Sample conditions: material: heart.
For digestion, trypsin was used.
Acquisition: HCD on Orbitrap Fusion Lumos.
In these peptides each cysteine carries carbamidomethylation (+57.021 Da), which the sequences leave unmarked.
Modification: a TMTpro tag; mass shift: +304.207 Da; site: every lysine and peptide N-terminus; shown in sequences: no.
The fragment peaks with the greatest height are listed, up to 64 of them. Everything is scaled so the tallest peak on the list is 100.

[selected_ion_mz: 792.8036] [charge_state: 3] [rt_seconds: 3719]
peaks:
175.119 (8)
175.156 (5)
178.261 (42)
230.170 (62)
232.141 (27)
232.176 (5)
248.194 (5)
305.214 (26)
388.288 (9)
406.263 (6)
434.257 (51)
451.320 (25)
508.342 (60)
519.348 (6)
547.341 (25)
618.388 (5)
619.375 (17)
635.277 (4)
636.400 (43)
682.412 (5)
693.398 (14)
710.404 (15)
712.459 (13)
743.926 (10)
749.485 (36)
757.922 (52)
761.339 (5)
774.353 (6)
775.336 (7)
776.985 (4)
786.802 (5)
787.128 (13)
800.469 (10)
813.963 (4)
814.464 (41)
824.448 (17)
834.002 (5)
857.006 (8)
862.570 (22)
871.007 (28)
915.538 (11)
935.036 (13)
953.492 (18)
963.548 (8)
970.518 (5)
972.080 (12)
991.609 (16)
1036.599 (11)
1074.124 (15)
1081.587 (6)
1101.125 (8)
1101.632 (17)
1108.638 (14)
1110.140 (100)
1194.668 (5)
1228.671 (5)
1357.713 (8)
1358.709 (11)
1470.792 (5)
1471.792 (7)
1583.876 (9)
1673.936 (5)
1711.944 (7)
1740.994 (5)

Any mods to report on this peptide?
No, none.

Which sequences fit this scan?
* EIYNEKELLQGK (prob. 99%)

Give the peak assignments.
305.214 (cleaved tag); 406.263 (a1); 434.257 (b1); 451.320 (y1); 508.342 (y2); 519.348 (a2); 547.341 (b2); 618.388 (y3-H2O); 619.375 (y3-NH3); 636.400 (y3); 682.412 (a3); 693.398 (b6++); 710.404 (b3); 712.459 (y7++); 749.485 (y4); 757.922 (b7++); 776.985 (y8++); 786.802 (p-H2O+++); 787.128 (p-NH3+++); 814.464 (b8++); 824.448 (b4); 834.002 (y9++); 862.570 (y5); 871.007 (b9++); 915.538 (y10++); 935.036 (b10++); 953.492 (b5); 963.548 (b11++); 972.080 (y11++); 991.609 (y6); 1740.994 (b9)

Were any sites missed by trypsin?
1, located after K6.

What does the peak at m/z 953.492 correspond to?
m/z 953.492 is b5: the first 5 residues (EIYNE), charge 1+.

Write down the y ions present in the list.
y1, y2, y3, y4, y5, y6, y7, y8, y9, y10 and y11.